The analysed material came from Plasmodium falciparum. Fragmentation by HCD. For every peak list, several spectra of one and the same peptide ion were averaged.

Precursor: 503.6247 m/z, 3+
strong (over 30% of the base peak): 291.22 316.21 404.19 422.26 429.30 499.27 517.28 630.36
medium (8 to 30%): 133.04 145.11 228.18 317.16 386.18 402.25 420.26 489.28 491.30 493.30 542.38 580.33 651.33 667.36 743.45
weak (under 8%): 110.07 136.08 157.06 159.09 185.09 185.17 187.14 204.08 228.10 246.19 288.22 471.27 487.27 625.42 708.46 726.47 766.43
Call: (itraq4)-GDSIILVSSAMK(itraq4)
P(correct): 0.99
Modified residues: an iTRAQ 4-plex tag on the N-terminus and an iTRAQ 4-plex tag on K12; Formula: C60[13C]6H117N15[15N]2O20S; Explained intensity: 64%; Bond coverage: 10 of 11; Order not shown by the fragments: G1-D2
Labelled peaks:
ion	m/z
y1	291.22
y2	422.26
y3	493.30
y4	580.33
y5	667.36
y6	766.43
b2	317.16
b3	404.19
b4	517.28
b5	630.36
b6	743.45
b3-H2O	386.18
b4-H2O	499.27
a4	489.28
whole tag	145.11